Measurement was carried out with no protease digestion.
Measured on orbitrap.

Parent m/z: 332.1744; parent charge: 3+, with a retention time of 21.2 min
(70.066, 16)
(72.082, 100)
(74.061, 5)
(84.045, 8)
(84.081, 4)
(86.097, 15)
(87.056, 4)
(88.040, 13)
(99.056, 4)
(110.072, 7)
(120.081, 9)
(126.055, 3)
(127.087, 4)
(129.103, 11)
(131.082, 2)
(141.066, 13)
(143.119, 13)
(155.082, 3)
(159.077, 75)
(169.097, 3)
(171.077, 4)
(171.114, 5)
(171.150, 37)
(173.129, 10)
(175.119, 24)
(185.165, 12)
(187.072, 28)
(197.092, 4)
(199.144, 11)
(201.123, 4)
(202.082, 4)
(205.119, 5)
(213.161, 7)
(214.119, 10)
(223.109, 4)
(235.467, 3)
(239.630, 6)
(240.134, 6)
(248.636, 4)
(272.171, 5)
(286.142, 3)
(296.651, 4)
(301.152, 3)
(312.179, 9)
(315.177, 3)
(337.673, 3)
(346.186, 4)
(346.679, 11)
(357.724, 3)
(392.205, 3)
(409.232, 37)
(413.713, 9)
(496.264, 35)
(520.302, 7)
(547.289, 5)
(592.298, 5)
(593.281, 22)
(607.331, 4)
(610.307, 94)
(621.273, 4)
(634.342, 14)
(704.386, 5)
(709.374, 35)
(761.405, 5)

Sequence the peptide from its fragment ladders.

The precursor sits at m/z 332.1744 with charge 3+, so the neutral mass is 993.501 Da.

y fragments, read from the C-terminus, starting with one water and one proton (19.018):
y1 175.119: +156.101 = R
y2 312.179: +137.060 = H
y3 409.232: +97.053 = P
y4 496.264: +87.032 = S
y5 610.307: +114.043 = N
y6 709.374: +99.067 = V
The whole peptide (MH+) lies 285.13 above the last y ion, matching a gap that could be E + R, or V + W

With a proton (1.007) as the starting point, the b ladder from the N-terminus reads:
b(n) 187.072: +186.065 = a gap that could be W, or A + D, or E + G
b(n) 286.142: +99.070 = V

Partial sequence: (186.065 Da)VVNSPHR.

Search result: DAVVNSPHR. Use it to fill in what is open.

186.065 = DA (calculated 186.064)
Total: 993.499 Da calculated, 993.501 Da from the precursor.

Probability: 0.99
Matched peaks:
y1: 175.119
y2: 312.179
y3: 409.232
y3^2+: 205.119
y4: 496.264
y4^2+: 248.636
y5: 610.307
y6: 709.374
b2: 187.072
b3: 286.142
y3-NH3: 392.205
y4-H2O^2+: 239.630
y5-H2O: 592.298
y5-NH3: 593.281
y5-H2O^2+: 296.651
y6-H2O^2+: 346.186
y6-NH3^2+: 346.679
a1: 88.040
a2: 159.077
int AV-CO: 143.119
int AV: 171.114
int VV-CO: 171.150
int VV: 199.144
int NS: 202.082
int VN: 214.119
int VNS: 301.152
imm P: 70.066
imm V: 72.082
imm N: 87.056
imm H: 110.072